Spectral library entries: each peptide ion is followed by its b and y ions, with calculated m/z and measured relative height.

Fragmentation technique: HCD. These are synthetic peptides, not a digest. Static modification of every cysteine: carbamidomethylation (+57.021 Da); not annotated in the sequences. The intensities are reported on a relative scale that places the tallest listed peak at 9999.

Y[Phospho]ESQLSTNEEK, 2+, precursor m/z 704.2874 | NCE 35
pic 147.113 intensité 1100 (y1)
pic 276.155 intensité 1800 (y2)
pic 373.080 intensité 6298 (b2)
pic 405.198 intensité 1000 (y3)
pic 460.112 intensité 1300 (b3)
pic 519.241 intensité 2099 (y4)
pic 588.170 intensité 200 (b4)
pic 620.289 intensité 2500 (y5)
pic 701.254 intensité 300 (b5)
pic 707.321 intensité 9999 (y6)
pic 820.405 intensité 5600 (y7)
pic 948.463 intensité 900 (y8)
pic 1035.495 intensité 5000 (y9)

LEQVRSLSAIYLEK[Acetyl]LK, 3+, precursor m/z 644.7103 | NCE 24
pic 147.113 intensité 600 (y1)
pic 243.134 intensité 1200 (b2)
pic 260.197 intensité 500 (y2)
pic 336.718 intensité 400 (y5^2)
pic 371.193 intensité 300 (b3)
pic 413.743 intensité 300 (b7^2)
pic 418.250 intensité 2500 (y6^2)
pic 430.302 intensité 900 (y3)
pic 457.259 intensité 700 (b8^2)
pic 470.261 intensité 200 (b4)
pic 474.792 intensité 1000 (y7^2)
pic 492.777 intensité 2900 (b9^2)
pic 510.310 intensité 100 (y8^2)
pic 549.319 intensité 1899 (b10^2)
pic 553.826 intensité 100 (y9^2)
pic 559.345 intensité 3798 (y4)
pic 626.362 intensité 200 (b5)
pic 630.851 intensité 1200 (b11^2)
pic 672.429 intensité 5600 (y5)
pic 687.393 intensité 300 (b12^2)
pic 713.394 intensité 300 (b6)
pic 731.935 intensité 600 (y12^2)
pic 781.469 intensité 900 (y13^2)
pic 826.478 intensité 700 (b7)
pic 835.492 intensité 9999 (y6)
pic 836.967 intensité 500 (b14^2)
pic 845.499 intensité 7299 (y14^2)
pic 893.509 intensité 100 (b15^2)
pic 910.020 intensité 1300 (y15^2)
pic 913.510 intensité 700 (b8)
pic 948.576 intensité 1500 (y7)
pic 984.547 intensité 6201 (b9)
pic 1019.614 intensité 500 (y8)
pic 1097.631 intensité 3401 (b10)
pic 1106.646 intensité 800 (y9)
pic 1260.695 intensité 600 (b11)

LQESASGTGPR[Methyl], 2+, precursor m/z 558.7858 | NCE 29
pic 189.135 intensité 200 (y1)
pic 242.150 intensité 4399 (b2)
pic 286.187 intensité 200 (y2)
pic 343.209 intensité 500 (y3)
pic 371.193 intensité 900 (b3)
pic 444.257 intensité 300 (y4)
pic 458.225 intensité 200 (b4)
pic 501.278 intensité 1700 (y5)
pic 502.244 intensité 500 (y10^2)
pic 529.262 intensité 100 (b5)
pic 588.310 intensité 2600 (y6)
pic 659.347 intensité 1700 (y7)
pic 746.379 intensité 3999 (y8)
pic 875.422 intensité 9999 (y9)
pic 1003.480 intensité 300 (y10)

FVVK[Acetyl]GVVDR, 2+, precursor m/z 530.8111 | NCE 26
pic 175.119 intensité 800 (y1)
pic 247.144 intensité 6601 (b2)
pic 290.146 intensité 700 (y2)
pic 346.213 intensité 1100 (b3)
pic 358.208 intensité 900 (y6^2)
pic 389.214 intensité 1100 (y3)
pic 407.743 intensité 8798 (y7^2)
pic 457.277 intensité 800 (y8^2)
pic 488.283 intensité 600 (y4)
pic 516.318 intensité 1300 (b4)
pic 545.304 intensité 8900 (y5)
pic 573.340 intensité 300 (b5)
pic 672.408 intensité 400 (b6)
pic 715.410 intensité 6601 (y6)
pic 771.476 intensité 200 (b7)
pic 814.478 intensité 9999 (y7)
pic 913.547 intensité 400 (y8)

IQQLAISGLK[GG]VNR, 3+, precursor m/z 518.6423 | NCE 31
pic 175.119 intensité 700 (y1)
pic 242.150 intensité 5200 (b2)
pic 289.162 intensité 1800 (y2)
pic 315.688 intensité 900 (y4^2)
pic 370.208 intensité 1800 (b3)
pic 372.230 intensité 800 (y5^2)
pic 388.230 intensité 3701 (y3)
pic 400.741 intensité 900 (y6^2)
pic 444.257 intensité 2800 (y7^2)
pic 483.293 intensité 700 (b4)
pic 500.799 intensité 1500 (y8^2)
pic 536.317 intensité 1300 (y9^2)
pic 554.330 intensité 1899 (b5)
pic 592.859 intensité 800 (y10^2)
pic 630.368 intensité 4099 (y4)
pic 656.888 intensité 1000 (y11^2)
pic 667.414 intensité 300 (b6)
pic 720.918 intensité 600 (y12^2)
pic 743.452 intensité 1200 (y5)
pic 800.474 intensité 4199 (y6)
pic 887.506 intensité 9999 (y7)
pic 1000.590 intensité 2700 (y8)
pic 1071.627 intensité 3100 (y9)
pic 1184.711 intensité 500 (y10)

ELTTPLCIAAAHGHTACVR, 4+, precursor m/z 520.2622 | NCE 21
pic 243.134 intensité 400 (b2)
pic 384.189 intensité 200 (y11^3)
pic 421.884 intensité 100 (y12^3)
pic 469.225 intensité 100 (y8^2)
pic 475.228 intensité 300 (y13^3)
pic 504.743 intensité 200 (y9^2)
pic 505.255 intensité 100 (y4)
pic 512.922 intensité 200 (y14^3)
pic 540.262 intensité 600 (y10^2)
pic 545.273 intensité 9999 (y15^3)
pic 575.780 intensité 1200 (y11^2)
pic 578.956 intensité 1600 (y16^3)
pic 612.638 intensité 700 (y17^3)
pic 632.322 intensité 700 (y12^2)
pic 712.338 intensité 700 (y13^2)
pic 768.880 intensité 100 (y14^2)
pic 817.406 intensité 600 (y15^2)

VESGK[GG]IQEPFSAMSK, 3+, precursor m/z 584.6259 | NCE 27
pic 147.113 intensité 1000 (y1)
pic 229.118 intensité 5097 (b2)
pic 234.145 intensité 1000 (y2)
pic 316.150 intensité 300 (b3)
pic 365.185 intensité 500 (y3)
pic 384.191 intensité 3501 (y7^2)
pic 428.730 intensité 500 (b7^2)
pic 436.222 intensité 600 (y4)
pic 493.251 intensité 600 (b8^2)
pic 523.254 intensité 1300 (y5)
pic 541.777 intensité 300 (b9^2)
pic 569.284 intensité 300 (y10^2)
pic 615.310 intensité 700 (b5)
pic 670.323 intensité 1300 (y6)
pic 690.353 intensité 800 (y11^2)
pic 718.864 intensité 1100 (y12^2)
pic 728.394 intensité 800 (b6)
pic 762.380 intensité 6401 (y13^2)
pic 767.376 intensité 9999 (y7)
pic 826.901 intensité 1100 (y14^2)
pic 856.452 intensité 700 (b7)
pic 896.418 intensité 2700 (y8)
pic 985.495 intensité 500 (b8)
pic 1024.477 intensité 1800 (y9)
pic 1137.561 intensité 1100 (y10)

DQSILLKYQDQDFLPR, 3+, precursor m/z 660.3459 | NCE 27
pic 175.119 intensité 300 (y1)
pic 244.093 intensité 7299 (b2)
pic 272.172 intensité 2300 (y2)
pic 331.125 intensité 2400 (b3)
pic 385.256 intensité 1100 (y3)
pic 444.209 intensité 500 (b4)
pic 532.324 intensité 2300 (y4)
pic 557.293 intensité 500 (b5)
pic 591.283 intensité 200 (y9^2)
pic 647.351 intensité 1999 (y5)
pic 655.330 intensité 4599 (y10^2)
pic 670.377 intensité 200 (b6)
pic 711.872 intensité 4899 (y11^2)
pic 768.414 intensité 8700 (y12^2)
pic 775.410 intensité 1899 (y6)
pic 824.956 intensité 3701 (y13^2)
pic 868.473 intensité 9999 (y14^2)
pic 890.437 intensité 1800 (y7)
pic 961.535 intensité 600 (b8)
pic 1018.495 intensité 1300 (y8)
pic 1089.594 intensité 200 (b9)
pic 1181.559 intensité 2900 (y9)
pic 1204.621 intensité 300 (b10)
pic 1309.654 intensité 700 (y10)
pic 1422.738 intensité 200 (y11)